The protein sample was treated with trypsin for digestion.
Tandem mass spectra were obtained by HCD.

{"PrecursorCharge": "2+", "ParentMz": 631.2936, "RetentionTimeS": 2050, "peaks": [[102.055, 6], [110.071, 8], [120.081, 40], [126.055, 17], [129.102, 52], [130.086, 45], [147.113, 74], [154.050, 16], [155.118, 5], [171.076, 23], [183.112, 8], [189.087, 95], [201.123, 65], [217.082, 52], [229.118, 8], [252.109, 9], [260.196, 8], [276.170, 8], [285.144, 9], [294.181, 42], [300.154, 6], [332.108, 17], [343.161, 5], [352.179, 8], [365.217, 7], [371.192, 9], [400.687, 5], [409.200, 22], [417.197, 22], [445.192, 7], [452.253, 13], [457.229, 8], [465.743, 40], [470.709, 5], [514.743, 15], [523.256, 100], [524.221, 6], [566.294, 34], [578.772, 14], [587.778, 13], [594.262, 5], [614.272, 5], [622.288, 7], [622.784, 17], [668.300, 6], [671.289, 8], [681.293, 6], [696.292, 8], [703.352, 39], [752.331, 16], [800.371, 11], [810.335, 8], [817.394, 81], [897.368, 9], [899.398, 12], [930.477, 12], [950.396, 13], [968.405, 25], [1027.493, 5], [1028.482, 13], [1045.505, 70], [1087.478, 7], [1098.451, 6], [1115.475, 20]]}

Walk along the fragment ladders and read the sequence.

A neutral mass of 1260.573 Da follows from the precursor at m/z 631.2936 with charge 2+.

y-ion ladder, read starting at the C-terminus, from H2O plus a proton (19.018):
y1 147.113: +128.095 = K
y2 294.181: +147.068 = F
y3 365.217: +71.036 = A
y4 452.253: +87.036 = S
y5 566.294: +114.041 = N
y6 703.352: +137.058 = H
y7 817.394: +114.042 = N
y8 930.477: +113.083 = L/I
y9 1045.505: +115.028 = a gap consistent with D
What is left from the last y ion to MH+: 216.07 = a gap, perhaps D + T, or E + S

Reading the b ions from the N-terminus, with a proton (1.007) as the start:
b2 217.082: +216.075 = a gap, perhaps D + T, or E + S
b3 332.108: +115.026 = a gap consistent with D
b4 445.192: +113.084 = L/I
b6 696.292: +251.100 = a gap, perhaps H + N
b7 810.335: +114.043 = N
b8 897.368: +87.033 = S
b9 968.405: +71.037 = A
b10 1115.475: +147.070 = F
MH+ minus water minus the last b ion: 128.09 = K

Result: <gap 216.075><gap 115.026>LNHNSAFK, incomplete where a mass is shown. L = Leu or Ile.

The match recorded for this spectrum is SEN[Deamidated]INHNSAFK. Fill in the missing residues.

216.075 Da is SE, whose residues add up to 216.075.
115.026 Da is N[Deamidated], whose residues add up to 115.027.
Total: 1260.573 Da calculated, 1260.573 Da from the precursor.

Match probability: 0.99
Peaks accounted for: {"147.113": "y1", "294.181": "y2", "365.217": "y3", "452.253": "y4", "566.294": "y5", "703.352": "y6", "352.179": "y6^2", "817.394": "y7", "409.200": "y7^2", "930.477": "y8", "465.743": "y8^2", "1045.505": "y9", "523.256": "y9^2", "587.778": "y10^2", "217.082": "b2", "332.108": "b3", "445.192": "b4", "696.292": "b6", "810.335": "b7", "897.368": "b8", "968.405": "b9", "1115.475": "b10", "129.102": "y1-H2O", "130.086": "y1-NH3", "276.170": "y2-H2O", "800.371": "y7-NH3", "400.687": "y7-NH3^2", "457.229": "y8-NH3^2", "1027.493": "y9-H2O", "1028.482": "y9-NH3", "514.743": "y9-NH3^2", "578.772": "y10-H2O^2", "950.396": "b9-H2O", "1098.451": "b10-NH3", "189.087": "a2", "417.197": "a4", "668.300": "a6", "1087.478": "a10", "622.288": "parent-H2O^2", "622.784": "parent-NH3^2", "201.123": "int N[Deamidated]I-CO", "229.118": "int N[Deamidated]I", "252.109": "int NH", "343.161": "int N[Deamidated]IN", "102.055": "imm(E)", "110.071": "imm(H)", "120.081": "imm(F)"}